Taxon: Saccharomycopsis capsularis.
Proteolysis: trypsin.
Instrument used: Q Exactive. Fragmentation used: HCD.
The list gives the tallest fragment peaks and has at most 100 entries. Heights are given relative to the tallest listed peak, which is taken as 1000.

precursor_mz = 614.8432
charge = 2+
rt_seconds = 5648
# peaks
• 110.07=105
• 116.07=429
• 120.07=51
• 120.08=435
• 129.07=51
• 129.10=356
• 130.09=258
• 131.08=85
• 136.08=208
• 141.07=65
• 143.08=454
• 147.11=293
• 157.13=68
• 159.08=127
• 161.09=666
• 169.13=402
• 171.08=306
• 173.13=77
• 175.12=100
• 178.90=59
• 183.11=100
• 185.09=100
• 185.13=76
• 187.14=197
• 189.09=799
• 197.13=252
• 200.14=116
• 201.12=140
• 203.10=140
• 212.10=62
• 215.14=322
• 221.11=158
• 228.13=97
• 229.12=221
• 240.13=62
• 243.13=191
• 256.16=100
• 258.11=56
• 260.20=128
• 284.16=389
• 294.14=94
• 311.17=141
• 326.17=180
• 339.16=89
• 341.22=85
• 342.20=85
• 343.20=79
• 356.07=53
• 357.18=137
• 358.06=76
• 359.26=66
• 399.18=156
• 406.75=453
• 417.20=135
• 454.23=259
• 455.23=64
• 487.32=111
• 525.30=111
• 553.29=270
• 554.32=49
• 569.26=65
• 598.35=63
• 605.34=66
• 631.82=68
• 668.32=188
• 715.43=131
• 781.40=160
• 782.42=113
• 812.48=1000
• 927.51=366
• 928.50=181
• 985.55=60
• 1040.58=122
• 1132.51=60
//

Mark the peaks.
147.11 [y_1], 260.20 [y_2], 359.26 [y_3], 487.32 [y_4], 715.43 [y_6], 812.48 [y_7], 406.75 [y_7^2], 927.51 [y_8], 1040.58 [y_9], 189.09 [b_2], 417.20 [b_4], 129.10 [y_1-18], 130.09 [y_1-17], 598.35 [y_5-18], 171.08 [b_2-18], 284.16 [b_3-18], 399.18 [b_4-18], 161.09 [a_2], 326.17 [int(LDP)], 339.16 [int(VEQ-18)], 341.22 [int(QVL)], 357.18 [int(VEQ)], 454.23 [int(PVEQ)], 553.29 [int(PVEQV)]

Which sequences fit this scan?
STLDPVEQVLK
Match confidence: 0.99

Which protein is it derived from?
non-chaperonin molecular chaperone ATPase (DASC09_016830, A0AAV5QHV0, Saccharomycopsis crataegensis), residues 312 to 322.

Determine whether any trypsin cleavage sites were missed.
None.